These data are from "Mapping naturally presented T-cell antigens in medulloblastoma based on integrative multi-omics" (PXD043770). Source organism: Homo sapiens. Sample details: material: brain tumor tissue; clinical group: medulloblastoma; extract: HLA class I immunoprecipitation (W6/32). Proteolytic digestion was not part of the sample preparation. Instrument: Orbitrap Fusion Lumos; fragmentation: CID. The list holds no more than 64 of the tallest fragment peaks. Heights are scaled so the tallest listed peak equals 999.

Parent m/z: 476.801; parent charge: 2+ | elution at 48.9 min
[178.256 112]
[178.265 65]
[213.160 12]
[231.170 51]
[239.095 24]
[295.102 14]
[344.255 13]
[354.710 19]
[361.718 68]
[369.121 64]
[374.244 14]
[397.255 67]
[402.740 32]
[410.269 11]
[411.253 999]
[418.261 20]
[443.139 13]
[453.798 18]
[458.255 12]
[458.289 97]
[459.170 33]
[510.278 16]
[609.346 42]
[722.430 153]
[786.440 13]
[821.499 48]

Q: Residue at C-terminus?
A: L/I, leucine or isoleucine.

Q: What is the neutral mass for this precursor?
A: 951.587 Da; that is (m/z − 1.00728) times 2.

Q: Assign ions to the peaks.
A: 231.170 -> y2 +VL, 344.255 -> y3 +L, 510.278 -> b5, 609.346 -> b6 +V, 722.430 -> b7 +L, 361.718 -> b7++, 821.499 -> b8 +V, 411.253 -> b8++, 213.160 -> y2-H2O, 402.740 -> b8-NH3++

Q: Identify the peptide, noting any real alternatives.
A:
#1 GRAPQVLVL (high, 98%)

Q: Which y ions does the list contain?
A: y2 and y3.

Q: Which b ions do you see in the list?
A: b5, b6, b7 and b8.

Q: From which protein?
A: Nucleolar RNA helicase 2 (DDX21, Q9NR30), residues 258 to 266.

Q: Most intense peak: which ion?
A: You are looking at b8++ at m/z 411.253, which corresponds to the first 8 residues (GRAPQVLV), charge 2+.